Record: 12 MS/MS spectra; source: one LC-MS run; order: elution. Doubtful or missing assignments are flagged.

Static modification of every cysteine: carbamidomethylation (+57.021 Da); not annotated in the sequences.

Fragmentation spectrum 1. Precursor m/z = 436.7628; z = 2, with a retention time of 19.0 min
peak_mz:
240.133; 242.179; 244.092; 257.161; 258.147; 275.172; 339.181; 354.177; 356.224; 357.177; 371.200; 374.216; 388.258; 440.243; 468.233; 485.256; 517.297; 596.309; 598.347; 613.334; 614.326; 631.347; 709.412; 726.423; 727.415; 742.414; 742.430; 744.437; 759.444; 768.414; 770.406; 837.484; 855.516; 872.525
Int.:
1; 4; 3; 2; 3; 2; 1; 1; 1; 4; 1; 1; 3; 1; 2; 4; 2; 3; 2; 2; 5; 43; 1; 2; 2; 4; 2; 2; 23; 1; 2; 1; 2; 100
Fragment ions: y2 at 275.172 | y3 at 388.258 | y4 at 517.297 | y5 at 631.347 | y6 at 759.444 | b3 at 356.224 | b5 at 598.347 | b6 at 726.423 | y2-H2O at 257.161 | y2-NH3 at 258.147 | y5-H2O at 613.334 | y5-NH3 at 614.326 | y6-NH3 at 742.414 | precursor at 872.525 | NEL internal at 357.177
Matches:
- LKNELQK - 98%
Modifications: none

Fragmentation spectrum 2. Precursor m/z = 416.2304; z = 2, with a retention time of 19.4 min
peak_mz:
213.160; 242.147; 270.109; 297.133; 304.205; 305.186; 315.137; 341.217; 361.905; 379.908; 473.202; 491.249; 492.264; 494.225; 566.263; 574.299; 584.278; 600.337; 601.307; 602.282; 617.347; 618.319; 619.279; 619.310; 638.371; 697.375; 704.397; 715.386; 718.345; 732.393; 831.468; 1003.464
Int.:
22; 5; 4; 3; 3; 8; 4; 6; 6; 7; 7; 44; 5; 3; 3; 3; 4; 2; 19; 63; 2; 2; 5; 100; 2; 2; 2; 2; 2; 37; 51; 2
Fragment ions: y3 at 305.186 | y5 at 491.249 | y6 at 619.310 | y7 at 732.393 | b2 at 213.160 | b3 at 341.217 | y6-H2O at 601.307 | y6-NH3 at 602.282 | precursor at 831.468
Matches:
- VLQGETGK - 75%

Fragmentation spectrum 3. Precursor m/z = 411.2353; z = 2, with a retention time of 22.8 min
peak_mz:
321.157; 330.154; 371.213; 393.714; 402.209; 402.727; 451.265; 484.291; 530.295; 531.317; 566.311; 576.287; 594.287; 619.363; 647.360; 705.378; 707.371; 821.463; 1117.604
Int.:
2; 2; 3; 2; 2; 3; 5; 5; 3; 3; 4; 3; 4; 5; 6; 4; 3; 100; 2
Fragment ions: y3 at 451.265 | b5 at 484.291 | b6 at 647.360 | y2-NH3 at 321.157 | y5-NH3 at 619.363 | precursor-NH3^2 at 402.727 | precursor at 821.463
Matches:
- ANKGLYR - 75%

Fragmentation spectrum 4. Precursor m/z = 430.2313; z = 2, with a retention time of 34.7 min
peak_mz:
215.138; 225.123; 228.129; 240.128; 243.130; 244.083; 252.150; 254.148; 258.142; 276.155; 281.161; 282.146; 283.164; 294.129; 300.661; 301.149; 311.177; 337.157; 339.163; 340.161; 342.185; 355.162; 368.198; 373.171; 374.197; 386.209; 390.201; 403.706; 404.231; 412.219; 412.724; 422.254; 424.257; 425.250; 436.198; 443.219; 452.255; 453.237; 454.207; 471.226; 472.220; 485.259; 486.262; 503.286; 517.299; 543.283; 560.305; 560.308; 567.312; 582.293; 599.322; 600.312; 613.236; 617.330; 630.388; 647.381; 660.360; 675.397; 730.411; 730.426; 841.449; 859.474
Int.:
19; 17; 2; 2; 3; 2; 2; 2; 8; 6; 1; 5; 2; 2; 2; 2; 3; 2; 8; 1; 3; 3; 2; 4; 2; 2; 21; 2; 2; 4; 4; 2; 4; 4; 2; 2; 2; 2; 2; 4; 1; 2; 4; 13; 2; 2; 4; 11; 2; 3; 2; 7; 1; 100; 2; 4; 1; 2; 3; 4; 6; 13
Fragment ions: y2 at 276.155 | y3 at 390.201 | y4 at 503.286 | y5 at 560.305 | y6 at 617.330 | y7 at 730.411 | b2 at 243.130 | y2-H2O at 258.142 | y3-NH3 at 373.171 | y4-NH3 at 486.262 | y5-NH3 at 543.283 | y6-H2O at 599.322 | b2-H2O at 225.123 | b3-H2O at 282.146 | b4-H2O at 339.163 | b5-H2O at 452.255 | a2 at 215.138
Matches:
- ELGGLNEK - 98%
Modifications: none; Protein match: Translocator protein (tspo.L, Q8AVD5); Protein positions: 69-76; Taxon: Xenopus laevis

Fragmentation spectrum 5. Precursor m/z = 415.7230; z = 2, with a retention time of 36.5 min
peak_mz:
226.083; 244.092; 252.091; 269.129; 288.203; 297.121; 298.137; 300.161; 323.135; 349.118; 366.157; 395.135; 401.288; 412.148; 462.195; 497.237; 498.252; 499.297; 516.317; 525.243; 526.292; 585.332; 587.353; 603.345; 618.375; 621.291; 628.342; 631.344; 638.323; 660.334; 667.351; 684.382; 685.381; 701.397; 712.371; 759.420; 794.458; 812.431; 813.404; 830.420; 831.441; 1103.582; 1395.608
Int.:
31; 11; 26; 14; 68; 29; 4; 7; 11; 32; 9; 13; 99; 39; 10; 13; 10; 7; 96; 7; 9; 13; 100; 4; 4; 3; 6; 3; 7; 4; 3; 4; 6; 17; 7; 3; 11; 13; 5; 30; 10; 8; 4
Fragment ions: y2 at 288.203 | y3 at 401.288 | y4 at 516.317 | y5 at 587.353 | y6 at 701.397 | b2 at 244.092 | b2-H2O at 226.083 | b3-H2O at 297.121 | b4-H2O at 412.148 | b6-H2O at 638.323
Matches:
- ENADIIR - 95%
Modifications: none

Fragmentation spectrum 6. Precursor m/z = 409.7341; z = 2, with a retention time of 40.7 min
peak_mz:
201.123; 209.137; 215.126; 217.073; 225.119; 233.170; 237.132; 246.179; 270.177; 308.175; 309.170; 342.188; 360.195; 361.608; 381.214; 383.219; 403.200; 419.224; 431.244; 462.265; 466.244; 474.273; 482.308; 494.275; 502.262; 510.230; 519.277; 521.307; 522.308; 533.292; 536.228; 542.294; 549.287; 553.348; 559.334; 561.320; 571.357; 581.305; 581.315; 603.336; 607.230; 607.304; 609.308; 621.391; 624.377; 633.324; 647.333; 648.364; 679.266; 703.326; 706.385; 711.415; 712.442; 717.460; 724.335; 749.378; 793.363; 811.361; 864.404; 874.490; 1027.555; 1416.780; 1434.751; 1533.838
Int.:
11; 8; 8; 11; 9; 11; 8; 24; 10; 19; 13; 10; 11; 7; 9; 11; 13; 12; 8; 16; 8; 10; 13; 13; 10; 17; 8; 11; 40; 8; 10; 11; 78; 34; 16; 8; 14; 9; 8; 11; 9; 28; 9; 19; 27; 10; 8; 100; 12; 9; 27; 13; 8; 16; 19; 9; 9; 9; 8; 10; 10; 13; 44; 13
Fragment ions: y2 at 246.179 | y5 at 549.287 | y6 at 648.364 | b3 at 270.177
Matches:
- GLVSTDVK - 25%

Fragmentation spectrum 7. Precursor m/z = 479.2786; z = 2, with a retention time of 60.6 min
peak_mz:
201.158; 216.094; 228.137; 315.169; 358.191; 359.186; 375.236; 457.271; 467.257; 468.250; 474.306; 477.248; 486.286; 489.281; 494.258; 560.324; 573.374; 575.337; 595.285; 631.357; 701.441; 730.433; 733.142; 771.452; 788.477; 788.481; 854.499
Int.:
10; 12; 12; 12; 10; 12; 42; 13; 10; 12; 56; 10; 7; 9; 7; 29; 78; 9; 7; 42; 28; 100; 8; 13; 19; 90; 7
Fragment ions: y4 at 489.281 | y5 at 560.324 | y6 at 631.357 | y7 at 730.433 | b2 at 228.137 | y3-H2O at 358.191 | LNS internal at 315.169
Matches:
- NIVAALNSR - 90%
Modifications: none

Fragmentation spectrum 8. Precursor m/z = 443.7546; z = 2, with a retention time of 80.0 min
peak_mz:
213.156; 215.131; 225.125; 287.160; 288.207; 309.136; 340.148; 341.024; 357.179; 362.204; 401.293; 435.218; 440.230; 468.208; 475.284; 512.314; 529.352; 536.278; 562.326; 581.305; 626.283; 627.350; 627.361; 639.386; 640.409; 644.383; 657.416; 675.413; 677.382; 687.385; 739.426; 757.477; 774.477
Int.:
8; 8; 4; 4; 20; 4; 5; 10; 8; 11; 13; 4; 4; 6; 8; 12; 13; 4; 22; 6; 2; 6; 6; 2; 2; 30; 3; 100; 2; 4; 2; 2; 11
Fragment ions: y2 at 288.207 | y3 at 401.293 | y4 at 529.352 | y5 at 644.383 | y4-NH3 at 512.314 | y5-NH3 at 627.350 | b2-H2O at 225.125 | b3-H2O at 340.148 | b4-H2O at 468.208 | LDQ internal at 357.179
Matches:
- ELDQLLR - 90%
Modifications: none

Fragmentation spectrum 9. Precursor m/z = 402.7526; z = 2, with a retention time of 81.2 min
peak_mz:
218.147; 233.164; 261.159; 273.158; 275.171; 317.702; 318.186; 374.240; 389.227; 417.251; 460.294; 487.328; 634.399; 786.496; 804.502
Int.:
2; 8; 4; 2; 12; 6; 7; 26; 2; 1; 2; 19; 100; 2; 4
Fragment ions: y2 at 218.147 | y3 at 275.171 | y4 at 374.240 | y5 at 487.328 | y6 at 634.399 | y6^2 at 317.702 | b3 at 318.186 | precursor at 804.502 | IF-CO internal at 233.164 | IF internal at 261.159 | FIVG internal at 417.251
Matches:
- GIFIVGAK - 90%
Modifications: none

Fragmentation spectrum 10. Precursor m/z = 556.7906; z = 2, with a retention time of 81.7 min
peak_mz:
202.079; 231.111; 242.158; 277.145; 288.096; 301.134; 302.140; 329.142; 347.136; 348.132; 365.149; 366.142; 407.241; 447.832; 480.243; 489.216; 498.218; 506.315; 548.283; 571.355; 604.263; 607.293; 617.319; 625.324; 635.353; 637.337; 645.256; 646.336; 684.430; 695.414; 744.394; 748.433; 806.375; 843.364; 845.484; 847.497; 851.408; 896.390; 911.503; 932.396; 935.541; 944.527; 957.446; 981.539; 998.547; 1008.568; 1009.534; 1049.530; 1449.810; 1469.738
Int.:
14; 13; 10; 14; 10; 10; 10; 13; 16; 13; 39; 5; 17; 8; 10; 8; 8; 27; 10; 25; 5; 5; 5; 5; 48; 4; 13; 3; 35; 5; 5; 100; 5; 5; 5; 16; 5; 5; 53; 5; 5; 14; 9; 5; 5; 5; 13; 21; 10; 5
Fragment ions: y3 at 407.241 | y4 at 506.315 | y5 at 635.353 | y6 at 748.433 | y7 at 911.503 | y8 at 998.547 | b2 at 202.079 | b3 at 365.149 | y7-CH4SO at 847.497 | b3-H2O at 347.136 | precursor-NH3^2 at 548.283
Matches:
- NSYLEVM[+15.9949]LK - 90%
Modifications: oxidation on M7

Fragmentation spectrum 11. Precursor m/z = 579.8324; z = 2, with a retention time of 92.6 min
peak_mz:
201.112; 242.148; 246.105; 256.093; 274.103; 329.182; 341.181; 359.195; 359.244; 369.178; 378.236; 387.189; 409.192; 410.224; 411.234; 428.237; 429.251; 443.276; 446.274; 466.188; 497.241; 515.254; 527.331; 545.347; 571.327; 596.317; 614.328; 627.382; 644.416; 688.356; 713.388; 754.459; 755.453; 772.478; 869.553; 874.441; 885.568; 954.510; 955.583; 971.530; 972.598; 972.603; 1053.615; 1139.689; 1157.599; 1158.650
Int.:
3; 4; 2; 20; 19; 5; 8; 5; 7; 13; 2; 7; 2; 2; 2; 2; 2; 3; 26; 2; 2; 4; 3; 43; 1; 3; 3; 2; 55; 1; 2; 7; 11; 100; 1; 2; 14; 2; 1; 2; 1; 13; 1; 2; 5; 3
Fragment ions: -
Matches: no reliable match

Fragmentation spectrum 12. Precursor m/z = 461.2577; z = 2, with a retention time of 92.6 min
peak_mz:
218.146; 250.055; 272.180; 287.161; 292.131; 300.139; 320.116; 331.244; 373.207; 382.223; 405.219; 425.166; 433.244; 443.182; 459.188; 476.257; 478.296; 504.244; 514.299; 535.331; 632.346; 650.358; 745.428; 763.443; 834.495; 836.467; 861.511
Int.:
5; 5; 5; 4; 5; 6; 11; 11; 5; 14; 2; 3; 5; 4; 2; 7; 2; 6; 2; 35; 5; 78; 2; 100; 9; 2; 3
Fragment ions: y4 at 535.331 | y5 at 650.358 | y6 at 763.443 | y6^2 at 382.223 | y5-H2O at 632.346 | y6-H2O at 745.428 | DPKY internal at 504.244
Matches:
- ASLDPKYK - 60%

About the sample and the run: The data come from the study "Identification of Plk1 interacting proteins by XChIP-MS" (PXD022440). The sample analysed here came from Xenopus laevis. The sample: material: chromatin immunoprecipitate from sperm nuclei replicated in egg extract; extract: formaldehyde cross-linked chromatin immunoprecipitation, in-gel tryptic digest. Digestion protease: trypsin. Data acquired on TripleTOF 4600.